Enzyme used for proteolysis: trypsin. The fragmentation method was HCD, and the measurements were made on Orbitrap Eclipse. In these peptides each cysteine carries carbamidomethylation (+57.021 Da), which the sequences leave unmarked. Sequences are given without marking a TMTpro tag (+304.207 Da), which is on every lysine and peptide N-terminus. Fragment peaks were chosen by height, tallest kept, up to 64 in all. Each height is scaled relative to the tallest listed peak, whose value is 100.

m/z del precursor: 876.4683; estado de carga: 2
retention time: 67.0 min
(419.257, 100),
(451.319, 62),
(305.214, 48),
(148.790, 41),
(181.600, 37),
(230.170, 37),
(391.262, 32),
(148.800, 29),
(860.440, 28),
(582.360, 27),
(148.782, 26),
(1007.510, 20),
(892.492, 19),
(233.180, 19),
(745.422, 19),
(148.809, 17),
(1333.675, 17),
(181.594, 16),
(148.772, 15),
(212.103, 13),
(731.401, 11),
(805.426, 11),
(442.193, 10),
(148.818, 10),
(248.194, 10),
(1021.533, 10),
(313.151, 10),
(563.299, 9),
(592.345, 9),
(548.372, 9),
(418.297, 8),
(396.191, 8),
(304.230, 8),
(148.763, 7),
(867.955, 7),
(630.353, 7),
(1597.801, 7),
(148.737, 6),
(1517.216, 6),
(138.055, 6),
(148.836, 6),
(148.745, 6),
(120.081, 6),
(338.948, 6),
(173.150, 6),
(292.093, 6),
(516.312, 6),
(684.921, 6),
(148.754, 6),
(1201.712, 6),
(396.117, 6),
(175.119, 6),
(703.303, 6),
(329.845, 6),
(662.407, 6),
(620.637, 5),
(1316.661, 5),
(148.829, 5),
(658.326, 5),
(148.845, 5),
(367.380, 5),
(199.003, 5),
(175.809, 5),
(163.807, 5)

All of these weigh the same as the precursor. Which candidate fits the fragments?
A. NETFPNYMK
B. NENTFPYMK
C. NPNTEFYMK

C
b and y ions matched: 6 for A, 6 for B and 12 for C.

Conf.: 99%
Peak assignments: 451.319 [y1] | 582.360 [y2] | 745.422 [y3] | 892.492 [y4] | 1021.533 [y5] | 1333.675 [y8] | 419.257 [b1] | 516.312 [b2] | 630.353 [b3] | 731.401 [b4] | 860.440 [b5] | 1007.510 [b6] | 1316.661 [y8-NH3] | 391.262 [a1] | 867.955 [precursor-NH3 2+] | 212.103 [internal PN] | 313.151 [internal PNT] | 442.193 [internal PNTE] | 120.081 [imm. F] | 305.214 [whole tag]